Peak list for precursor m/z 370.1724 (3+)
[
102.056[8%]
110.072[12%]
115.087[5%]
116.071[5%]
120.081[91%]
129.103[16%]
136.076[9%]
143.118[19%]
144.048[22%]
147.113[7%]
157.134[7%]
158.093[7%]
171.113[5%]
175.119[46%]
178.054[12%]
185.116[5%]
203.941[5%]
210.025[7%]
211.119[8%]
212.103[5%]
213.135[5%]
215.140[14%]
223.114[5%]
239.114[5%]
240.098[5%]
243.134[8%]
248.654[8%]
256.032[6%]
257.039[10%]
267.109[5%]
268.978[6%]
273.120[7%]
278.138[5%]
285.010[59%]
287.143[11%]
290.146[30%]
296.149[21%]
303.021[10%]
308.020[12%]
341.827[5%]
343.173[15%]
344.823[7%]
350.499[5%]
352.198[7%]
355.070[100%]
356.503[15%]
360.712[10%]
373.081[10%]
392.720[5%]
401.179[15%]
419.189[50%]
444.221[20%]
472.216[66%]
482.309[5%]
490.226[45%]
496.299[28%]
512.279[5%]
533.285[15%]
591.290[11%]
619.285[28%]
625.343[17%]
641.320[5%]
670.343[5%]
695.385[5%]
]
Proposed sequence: ARDEFAEDR
Confidence: 99%
PTMs: none; Monoisotopic mass: 1107.4945 Da; Mass error: +0.8 ppm; Share of listed intensity explained: 44%; Backbone bonds with an ion: 6 of 8; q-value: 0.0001; Protein match: Acetyl-CoA carboxylase 2 (ACACB, O00763); Protein positions: 1479-1487; Species: Homo sapiens; Observed mass: 1107.495 Da
Labelled peaks: imm E (102.056), imm F (120.081), y1-NH3 (158.093), y1 (175.119), b2-NH3 (211.119), y2-NH3 (273.120), y2 (290.146), b3 (343.173), y3-H2O (401.179), y3 (419.189), a4 (444.221), b4 (472.216), y4 (490.226), a5 (591.290), b5 (619.285)

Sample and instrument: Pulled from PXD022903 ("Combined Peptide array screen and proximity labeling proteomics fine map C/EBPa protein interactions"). The analysed material came from Homo sapiens. Conditions of this sample: strain: NB4; material: cells; genotype: BirA* ligase only (control); extract: neutravidin pulldown of biotinylated proteins; method: BioID, label-free DDA, Q Exactive HF-X. enzyme=trypsin. MS/MS fragmentation: HCD.